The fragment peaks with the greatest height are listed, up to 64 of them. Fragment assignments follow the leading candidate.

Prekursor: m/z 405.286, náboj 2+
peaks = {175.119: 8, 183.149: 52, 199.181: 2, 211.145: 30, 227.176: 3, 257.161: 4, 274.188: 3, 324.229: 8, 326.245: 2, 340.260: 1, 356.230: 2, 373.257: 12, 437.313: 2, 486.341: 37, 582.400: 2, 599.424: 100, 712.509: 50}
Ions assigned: 175.119: y1; 183.149: a2; 199.181: int. LL-28; 211.145: b2; 227.176: int. LL; 257.161: y2-17; 274.188: y2; 324.229: b3; 326.245: int. LLV; 340.260: int. LLL; 356.230: y3-17; 373.257: y3; 437.313: b4; 486.341: y4; 582.400: y5-17; 599.424: y5; 712.509: y6
Candidates:
1. PLLLVVR - 99%
Mods: none
Elemental formula: C39H72N10O8
Share of listed intensity explained: 100%
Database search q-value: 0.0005
Source protein: Small ribosomal subunit protein eS4 (rps4e, P62428)
Residues: 44-50
Taxon: Methanococcus maripaludis
Neutral mass: 808.557 Da
Peptide ends: one end was not made by the enzyme
Residues the ladder does not order: none

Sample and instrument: Organisms in this study: Nitratidesulfovibrio vulgaris str. Hildenborough and Methanococcus maripaludis S2. The protein sample was treated with trypsin for digestion. Setup: Orbitrap Exploris 480, HCD.